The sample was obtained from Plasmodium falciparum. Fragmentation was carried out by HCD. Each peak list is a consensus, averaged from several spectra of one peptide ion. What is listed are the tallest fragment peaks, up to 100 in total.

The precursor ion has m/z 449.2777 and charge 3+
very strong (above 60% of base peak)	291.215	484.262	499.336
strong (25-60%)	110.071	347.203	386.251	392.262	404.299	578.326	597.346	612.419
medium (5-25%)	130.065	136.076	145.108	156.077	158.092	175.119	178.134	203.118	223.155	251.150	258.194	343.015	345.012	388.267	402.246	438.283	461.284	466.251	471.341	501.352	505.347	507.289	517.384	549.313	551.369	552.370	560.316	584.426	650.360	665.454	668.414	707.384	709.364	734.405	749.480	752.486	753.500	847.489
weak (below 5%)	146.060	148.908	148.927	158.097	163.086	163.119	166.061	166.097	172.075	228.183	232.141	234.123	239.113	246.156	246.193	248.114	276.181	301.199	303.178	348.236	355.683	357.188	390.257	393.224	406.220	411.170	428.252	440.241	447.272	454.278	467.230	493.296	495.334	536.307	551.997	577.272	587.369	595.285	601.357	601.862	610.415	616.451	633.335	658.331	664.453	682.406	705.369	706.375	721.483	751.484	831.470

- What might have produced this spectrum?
  [+144.1021]-LQILHIHTAR - 0.99

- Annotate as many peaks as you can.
  175.119  y1 +R
246.156  y2 +A
347.203  y3 +T
484.262  y4 +H
597.346  y5 +I
734.405  y6 +H
847.489  y7 +L
258.194  b1 +[+144.1021]-L
386.251  b2 +Q
499.336  b3 +I
612.419  b4 +L
749.480  b5 +H
158.092  y1-NH3
466.251  y4-H2O
234.123  y4-NH3^2+
536.307  y9-NH3^2+
471.341  a3
584.426  a4
721.483  a5
223.155  internal-LH-CO
239.113  internal-HT
251.150  internal-LH
110.071  immonium H
145.108  whole tag

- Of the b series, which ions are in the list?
  b1, b2, b3, b4 and b5.

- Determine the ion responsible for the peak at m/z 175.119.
  m/z 175.119 is assigned as y1, that is, the last residue (R), charge 1+.